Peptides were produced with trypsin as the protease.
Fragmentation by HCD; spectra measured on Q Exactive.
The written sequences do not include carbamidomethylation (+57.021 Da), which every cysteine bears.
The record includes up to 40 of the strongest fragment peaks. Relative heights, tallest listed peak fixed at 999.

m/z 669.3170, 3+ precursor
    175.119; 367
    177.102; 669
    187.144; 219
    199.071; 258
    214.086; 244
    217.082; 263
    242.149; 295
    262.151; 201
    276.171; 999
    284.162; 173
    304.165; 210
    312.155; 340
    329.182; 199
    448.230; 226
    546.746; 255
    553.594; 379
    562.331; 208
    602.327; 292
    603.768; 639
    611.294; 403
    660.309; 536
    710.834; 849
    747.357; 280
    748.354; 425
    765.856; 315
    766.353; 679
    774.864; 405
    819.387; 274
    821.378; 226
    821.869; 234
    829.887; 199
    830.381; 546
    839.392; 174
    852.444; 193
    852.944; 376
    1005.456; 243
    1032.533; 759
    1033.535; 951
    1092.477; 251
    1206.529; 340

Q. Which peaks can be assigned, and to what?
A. 175.119 y1 +R | 262.151 y2 +S | 448.230 y3 +W | 611.294 y4 +Y | 748.354 y5 +H | 819.387 y6 +A | 1005.456 y8 +GE | 1092.477 y9 +S | 546.746 y9++ | 1206.529 y10 +N | 603.768 y10++ | 660.309 y11++ +L | 710.834 y12++ +T | 774.864 y13++ +Q | 217.082 b2 +ES | 765.856 y13-H2O++ | 766.353 y13-NH3++ | 829.887 y14-H2O++ | 830.381 y14-NH3++ | 199.071 b2-H2O | 312.155 b3-H2O | 242.149 internal IQ | 329.182 internal SIQ

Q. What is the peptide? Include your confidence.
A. ESIQQTLNSGEAHYWSR
Estimated probability: 99%
Alternatives: none found

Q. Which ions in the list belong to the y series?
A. y1, y2, y3, y4, y5, y6, y8, y9, y10, y11, y12 and y13.

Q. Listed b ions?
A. b2.

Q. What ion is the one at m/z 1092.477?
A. That's y9 at m/z 1092.477, in other words the last 9 residues (SGEAHYWSR), charge 1+.